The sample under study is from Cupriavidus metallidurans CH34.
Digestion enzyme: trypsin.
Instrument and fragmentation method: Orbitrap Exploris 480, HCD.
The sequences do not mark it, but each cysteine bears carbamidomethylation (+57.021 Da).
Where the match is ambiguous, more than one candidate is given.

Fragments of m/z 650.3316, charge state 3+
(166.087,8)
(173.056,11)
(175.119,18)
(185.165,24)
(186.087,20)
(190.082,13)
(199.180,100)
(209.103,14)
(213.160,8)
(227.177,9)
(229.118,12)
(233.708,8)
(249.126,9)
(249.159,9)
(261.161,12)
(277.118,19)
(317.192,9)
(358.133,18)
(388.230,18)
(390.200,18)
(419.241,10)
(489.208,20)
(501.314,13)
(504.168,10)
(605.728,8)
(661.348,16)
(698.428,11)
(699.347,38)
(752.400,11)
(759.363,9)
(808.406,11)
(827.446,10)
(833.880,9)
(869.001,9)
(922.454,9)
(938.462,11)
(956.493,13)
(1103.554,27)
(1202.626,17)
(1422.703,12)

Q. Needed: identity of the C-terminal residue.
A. Phenylalanine [F].

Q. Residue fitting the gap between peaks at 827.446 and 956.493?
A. Subtraction gives 129.047, which matches the residue mass of glutamate (E) (129.043).

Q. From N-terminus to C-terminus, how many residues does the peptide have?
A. 17 residues long.

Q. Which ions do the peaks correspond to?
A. [(166.087, "y1"), (173.056, "int. DG"), (186.087, "int. GQ"), (199.180, "a2"), (209.103, "int. HA"), (227.177, "b2"), (229.118, "int. ID"), (277.118, "int. FE"), (419.241, "int. PIHA"), (489.208, "y4"), (699.347, "y6"), (827.446, "y7"), (938.462, "y8-H2O"), (956.493, "y8"), (1103.554, "y9"), (1202.626, "y10"), (1422.703, "y12")]

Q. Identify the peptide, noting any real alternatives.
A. IIDGQGYVFEKPIHADF
Posterior probability: 0.99